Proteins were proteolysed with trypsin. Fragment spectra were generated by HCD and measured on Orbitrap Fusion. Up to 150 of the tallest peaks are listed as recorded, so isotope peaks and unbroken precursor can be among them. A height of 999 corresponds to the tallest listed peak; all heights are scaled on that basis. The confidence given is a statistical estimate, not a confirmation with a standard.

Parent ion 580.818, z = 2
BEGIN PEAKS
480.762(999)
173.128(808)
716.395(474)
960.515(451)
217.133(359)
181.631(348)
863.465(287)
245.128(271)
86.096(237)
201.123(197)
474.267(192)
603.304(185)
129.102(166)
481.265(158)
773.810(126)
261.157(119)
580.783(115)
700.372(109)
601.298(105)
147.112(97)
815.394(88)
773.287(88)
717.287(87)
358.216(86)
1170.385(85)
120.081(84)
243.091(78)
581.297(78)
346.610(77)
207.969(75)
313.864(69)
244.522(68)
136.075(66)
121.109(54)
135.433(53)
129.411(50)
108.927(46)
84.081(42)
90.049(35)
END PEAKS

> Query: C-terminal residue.
Lysine (K)

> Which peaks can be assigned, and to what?
* 84.08 = immonium K-NH3
* 86.10 = immonium L/I
* 120.08 = immonium F
* 129.10 = y1-H2O
* 147.11 = y1
* 173.13 = a2
* 201.12 = b2
* 217.13 = PF-CO internal
* 245.13 = PF internal
* 261.16 = y2
* 474.27 = y4
* 480.76 = y8^2+
* 481.27 = y8^2+ 13C
* 601.30 = PFLEN internal
* 603.30 = y5
* 716.40 = y6
* 863.47 = y7
* 960.52 = y8

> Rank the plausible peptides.
TVPFLENVNK
Confidence in the match: 0.99
Alternatives: none